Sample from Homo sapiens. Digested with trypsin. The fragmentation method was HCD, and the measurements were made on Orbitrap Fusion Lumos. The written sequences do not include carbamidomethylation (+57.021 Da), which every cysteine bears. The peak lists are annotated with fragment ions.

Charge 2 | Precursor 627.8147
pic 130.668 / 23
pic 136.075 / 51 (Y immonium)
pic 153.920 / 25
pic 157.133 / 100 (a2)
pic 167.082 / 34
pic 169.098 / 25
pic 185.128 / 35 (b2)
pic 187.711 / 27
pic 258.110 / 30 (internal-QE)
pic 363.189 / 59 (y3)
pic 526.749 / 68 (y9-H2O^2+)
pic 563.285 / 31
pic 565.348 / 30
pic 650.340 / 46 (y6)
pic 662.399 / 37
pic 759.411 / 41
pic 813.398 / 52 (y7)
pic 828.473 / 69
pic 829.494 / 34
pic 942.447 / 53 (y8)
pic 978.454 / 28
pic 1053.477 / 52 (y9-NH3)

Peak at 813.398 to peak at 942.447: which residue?
For a gap of 129.049, the match is glutamate (E), with residue mass 129.043.

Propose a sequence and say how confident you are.
#1 ALQEYSSISEK (confidence 0.99)

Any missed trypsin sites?
Missed sites: 0.

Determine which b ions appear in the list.
b2.

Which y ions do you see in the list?
y3, y6, y7 and y8.